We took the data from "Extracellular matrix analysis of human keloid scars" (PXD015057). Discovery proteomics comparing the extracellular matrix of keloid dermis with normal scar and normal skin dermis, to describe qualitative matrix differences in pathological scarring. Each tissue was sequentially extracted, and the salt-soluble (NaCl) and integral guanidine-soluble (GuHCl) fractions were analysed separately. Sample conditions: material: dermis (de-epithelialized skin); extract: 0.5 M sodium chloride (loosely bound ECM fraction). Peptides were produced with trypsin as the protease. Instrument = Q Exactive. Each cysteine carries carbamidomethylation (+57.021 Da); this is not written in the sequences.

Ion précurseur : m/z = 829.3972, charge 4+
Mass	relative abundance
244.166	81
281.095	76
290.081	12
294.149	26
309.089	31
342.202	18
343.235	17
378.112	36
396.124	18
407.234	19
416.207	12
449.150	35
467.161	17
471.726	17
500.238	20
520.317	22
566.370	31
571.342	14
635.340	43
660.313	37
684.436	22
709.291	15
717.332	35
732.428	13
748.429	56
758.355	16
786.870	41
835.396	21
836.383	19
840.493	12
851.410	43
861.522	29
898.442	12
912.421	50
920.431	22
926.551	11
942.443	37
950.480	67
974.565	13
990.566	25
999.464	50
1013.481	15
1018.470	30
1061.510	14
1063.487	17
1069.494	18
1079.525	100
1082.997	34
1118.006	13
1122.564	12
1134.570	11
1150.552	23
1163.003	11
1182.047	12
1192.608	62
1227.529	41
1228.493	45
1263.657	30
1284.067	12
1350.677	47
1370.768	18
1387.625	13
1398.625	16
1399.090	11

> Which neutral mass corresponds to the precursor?
3313.560 Da, calculated as (m/z − 1.00728) × 4.

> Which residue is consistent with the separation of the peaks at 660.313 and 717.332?
Taking the difference yields 57.019, in agreement with glycine (G), residue mass 57.021.

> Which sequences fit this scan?
GYRGPEGPQGPPGHQGPPGPDECEILDIIM(ox)K (firm)

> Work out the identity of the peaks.
748.429: y6, 999.464: b10, 912.421: b19++, 635.340: y5, 1227.529: b24++, 786.870: b16++, 942.443: b9, 660.313: b6, 717.332: b7, 1082.997: b22++, 1018.470: b21++, 861.522: y7, 294.149: y2, 990.566: y8, 520.317: y4, 835.396: b17++, 500.238: b10++, 407.234: y3, 342.202: internal ILD, 471.726: b9++, 343.235: y3-CH4SO, 758.355: b15++, 1061.510: y19++, 571.342: y5-CH4SO, 416.207: b4-H2O, 1284.067: b25++, 1163.003: b23++, 926.551: y8-CH4SO

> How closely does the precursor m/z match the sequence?
The calculated m/z equals 829.3947; accordingly, the error equals +3.0 ppm.

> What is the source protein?
Collagen alpha-1(VI) chain (COL6A1, P12109), residues 572 to 602.